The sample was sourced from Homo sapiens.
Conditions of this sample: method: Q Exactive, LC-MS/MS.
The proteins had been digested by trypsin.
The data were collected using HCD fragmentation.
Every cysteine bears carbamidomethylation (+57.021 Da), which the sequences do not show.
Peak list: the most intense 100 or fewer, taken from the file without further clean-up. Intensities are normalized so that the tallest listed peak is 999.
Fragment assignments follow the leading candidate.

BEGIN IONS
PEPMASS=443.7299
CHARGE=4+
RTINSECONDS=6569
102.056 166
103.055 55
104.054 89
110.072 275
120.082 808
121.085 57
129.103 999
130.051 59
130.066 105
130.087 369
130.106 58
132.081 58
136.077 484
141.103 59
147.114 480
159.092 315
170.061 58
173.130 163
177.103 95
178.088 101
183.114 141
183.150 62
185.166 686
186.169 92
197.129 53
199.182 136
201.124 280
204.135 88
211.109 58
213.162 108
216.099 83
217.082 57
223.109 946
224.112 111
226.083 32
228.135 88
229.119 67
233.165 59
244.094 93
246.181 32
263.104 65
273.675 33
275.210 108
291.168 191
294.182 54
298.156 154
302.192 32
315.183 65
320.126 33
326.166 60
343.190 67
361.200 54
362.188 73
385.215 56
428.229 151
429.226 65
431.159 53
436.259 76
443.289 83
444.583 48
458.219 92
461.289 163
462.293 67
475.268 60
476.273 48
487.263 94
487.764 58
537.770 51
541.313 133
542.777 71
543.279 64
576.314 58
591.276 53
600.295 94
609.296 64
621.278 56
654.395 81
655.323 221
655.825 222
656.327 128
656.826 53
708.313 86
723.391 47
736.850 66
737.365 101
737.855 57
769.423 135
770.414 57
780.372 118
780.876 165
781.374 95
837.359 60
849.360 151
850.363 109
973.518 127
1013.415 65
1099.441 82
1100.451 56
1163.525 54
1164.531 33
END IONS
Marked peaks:
- y1, 147.11
- y2, 275.21
- y3, 461.29
- y4, 576.31
- y5, 723.39
- y5^2, 362.19
- y9^2, 655.32
- y10^2, 736.85
- y11^2, 780.37
- b2, 213.16
- y1-H2O, 129.10
- y1-NH3, 130.09
- a2, 185.17
- internal-WRN(+0.98), 458.22
- internal-YWRN(+0.98), 621.28
- imm E, 102.06
- imm F, 120.08
- imm Y, 136.08
- imm W, 159.09
- imm F 13C, 121.09
- a2 13C, 186.17
- y3 13C, 462.29
- y9^2 13C, 655.83
- y9^2 13C2, 656.33
- y9^2 13C3, 656.83
- y11^2 13C, 780.88
- y11^2 13C2, 781.37
Proposed peptide: VISYWRN(+0.98)EFDWKK, firm
Modifications: deamidation on N7
Molecular formula: C85H118N20O22
Monoisotopic mass: 1770.8730 Da
Error: +9.9 ppm
Bonds covered: 8 of 12
Source protein: Epoxide hydrolase 1 (EPHX1, P07099)
Location: 93-105
Measured neutral mass: 1770.890 Da
Residues the ladder does not order: V1-I2, W5-E8